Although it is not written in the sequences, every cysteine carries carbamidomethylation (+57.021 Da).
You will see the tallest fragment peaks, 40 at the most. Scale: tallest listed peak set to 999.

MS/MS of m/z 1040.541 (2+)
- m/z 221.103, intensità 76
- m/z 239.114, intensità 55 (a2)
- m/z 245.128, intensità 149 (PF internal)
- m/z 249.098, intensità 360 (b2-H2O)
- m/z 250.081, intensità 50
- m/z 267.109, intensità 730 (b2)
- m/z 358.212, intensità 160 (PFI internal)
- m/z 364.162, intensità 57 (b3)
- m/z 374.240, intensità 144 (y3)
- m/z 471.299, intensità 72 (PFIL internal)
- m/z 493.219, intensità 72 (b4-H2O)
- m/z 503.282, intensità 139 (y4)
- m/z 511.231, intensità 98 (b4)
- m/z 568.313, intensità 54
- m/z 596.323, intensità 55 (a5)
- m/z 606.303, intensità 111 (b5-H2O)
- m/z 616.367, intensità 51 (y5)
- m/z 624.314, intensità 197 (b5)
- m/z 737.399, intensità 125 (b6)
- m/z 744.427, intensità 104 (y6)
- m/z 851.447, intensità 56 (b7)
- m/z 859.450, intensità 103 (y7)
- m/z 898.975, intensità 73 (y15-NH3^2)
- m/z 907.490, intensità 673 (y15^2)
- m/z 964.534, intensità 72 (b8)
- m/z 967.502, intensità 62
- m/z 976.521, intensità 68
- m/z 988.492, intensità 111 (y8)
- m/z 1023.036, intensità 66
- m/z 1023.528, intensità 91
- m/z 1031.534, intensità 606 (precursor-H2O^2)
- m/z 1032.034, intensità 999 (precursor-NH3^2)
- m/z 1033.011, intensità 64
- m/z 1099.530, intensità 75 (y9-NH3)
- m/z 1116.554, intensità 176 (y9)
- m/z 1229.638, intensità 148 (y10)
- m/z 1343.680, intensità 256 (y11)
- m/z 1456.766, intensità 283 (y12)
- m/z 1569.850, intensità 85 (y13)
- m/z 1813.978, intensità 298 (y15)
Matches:
1. EHPFILNLQEDQIENLK: near certain
PTMs: none; Calculated mass: 2079.0637 Da; Intensity explained: 93%; Precursor neutral mass: 2079.067 Da

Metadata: Conditions of this sample: run type: standard. Tandem mass spectra were obtained by HCD. No biological sample was used; the peptides were synthesised.